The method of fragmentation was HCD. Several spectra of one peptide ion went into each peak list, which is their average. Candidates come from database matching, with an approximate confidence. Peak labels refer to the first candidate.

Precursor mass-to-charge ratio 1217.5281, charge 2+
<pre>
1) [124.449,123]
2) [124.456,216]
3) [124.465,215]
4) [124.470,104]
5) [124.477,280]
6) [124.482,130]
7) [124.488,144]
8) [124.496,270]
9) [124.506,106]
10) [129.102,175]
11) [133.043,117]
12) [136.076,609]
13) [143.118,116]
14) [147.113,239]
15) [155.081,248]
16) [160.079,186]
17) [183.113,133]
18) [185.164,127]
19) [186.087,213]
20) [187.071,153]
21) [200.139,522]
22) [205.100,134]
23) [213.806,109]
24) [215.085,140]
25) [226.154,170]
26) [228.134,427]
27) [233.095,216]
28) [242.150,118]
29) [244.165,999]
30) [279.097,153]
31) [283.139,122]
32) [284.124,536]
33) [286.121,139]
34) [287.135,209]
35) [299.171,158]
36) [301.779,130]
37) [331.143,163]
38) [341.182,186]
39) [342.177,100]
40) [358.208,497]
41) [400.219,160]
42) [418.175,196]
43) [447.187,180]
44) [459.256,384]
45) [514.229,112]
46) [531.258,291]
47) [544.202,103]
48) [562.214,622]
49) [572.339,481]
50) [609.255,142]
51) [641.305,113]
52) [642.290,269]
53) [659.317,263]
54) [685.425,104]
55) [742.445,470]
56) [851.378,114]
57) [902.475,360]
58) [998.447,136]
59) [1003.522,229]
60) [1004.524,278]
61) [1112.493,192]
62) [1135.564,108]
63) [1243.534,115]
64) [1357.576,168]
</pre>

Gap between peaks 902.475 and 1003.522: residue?
Gap: 101.047 | Match: threonine (T) | Residue mass: 101.048

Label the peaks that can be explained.
129.102 = y1-H2O, 133.043 = immonium C(cam), 136.076 = immonium Y, 147.113 = y1, 155.081 = int. PG, 186.087 = int. AN, 187.071 = int. GE, 200.139 = int. NL-CO, 205.100 = a2, 215.085 = b2-H2O, 226.154 = y2-H2O, 228.134 = int. NL, 233.095 = b2, 242.150 = int. LQ, 244.165 = y2, 283.139 = int. QPG, 284.124 = int. PGE, 286.121 = b3-H2O, 287.135 = int. TAN, 299.171 = int. ANL, 331.143 = int. C(+57.02)GL, 341.182 = y3-NH3, 358.208 = y3, 400.219 = int. TANL, 418.175 = b4, 459.256 = y4, 514.229 = b5-NH3, 531.258 = b5, 572.339 = y5, 641.305 = b6-H2O, 642.290 = b6-NH3, 659.317 = b6, 685.425 = y6, 742.445 = y7, 902.475 = y8, 1003.522 = y9, 1004.524 = y9 13C

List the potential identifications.
MTANLQPGEY(+79.97)DMTC(+57.02)GLLTNPK [very likely, 95%]

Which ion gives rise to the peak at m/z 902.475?
m/z 902.475, ion y8, the last 8 residues (CGLLTNPK), charge 1+.